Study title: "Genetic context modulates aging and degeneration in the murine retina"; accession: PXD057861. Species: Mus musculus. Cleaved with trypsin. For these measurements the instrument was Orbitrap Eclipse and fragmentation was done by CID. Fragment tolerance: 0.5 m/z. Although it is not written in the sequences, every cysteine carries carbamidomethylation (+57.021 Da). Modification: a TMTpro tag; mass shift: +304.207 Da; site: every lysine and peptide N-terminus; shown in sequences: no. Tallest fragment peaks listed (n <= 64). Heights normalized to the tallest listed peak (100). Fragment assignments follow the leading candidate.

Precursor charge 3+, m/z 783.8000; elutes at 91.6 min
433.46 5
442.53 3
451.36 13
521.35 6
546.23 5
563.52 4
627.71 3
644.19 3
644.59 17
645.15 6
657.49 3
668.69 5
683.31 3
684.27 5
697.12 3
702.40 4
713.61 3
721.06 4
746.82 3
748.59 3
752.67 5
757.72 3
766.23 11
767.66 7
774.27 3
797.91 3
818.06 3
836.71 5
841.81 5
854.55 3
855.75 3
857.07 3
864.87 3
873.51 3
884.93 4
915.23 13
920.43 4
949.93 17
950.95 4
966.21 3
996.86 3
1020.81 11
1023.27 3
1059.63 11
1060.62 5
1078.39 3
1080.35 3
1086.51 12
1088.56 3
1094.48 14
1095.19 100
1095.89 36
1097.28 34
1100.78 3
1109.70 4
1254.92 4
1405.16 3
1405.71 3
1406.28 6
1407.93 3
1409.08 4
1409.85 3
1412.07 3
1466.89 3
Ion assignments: y1 451.36; y3 996.86; y5 1254.92; y7++ 748.59; y9++ 841.81; y10++ 915.23; b2 521.35; b4 767.66; b5 854.55; b7 1095.89; b10 1466.89; b11++ 949.93
Best candidate: TDFVSLQEELKK (firm, 99%)
Mods: only the fixed ones
Elemental formula: C88[13C]21H180N18[15N]6O31
Monoisotopic mass: 2348.3773 Da
Mass error: +0.4 ppm
Bonds covered: 8 of 11
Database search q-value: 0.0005
Organism: Mus musculus
Measured neutral mass: 2348.378 Da
Cleavage: one end was not made by the enzyme
Residues whose order the peaks leave open: T1-D2, L6-Q7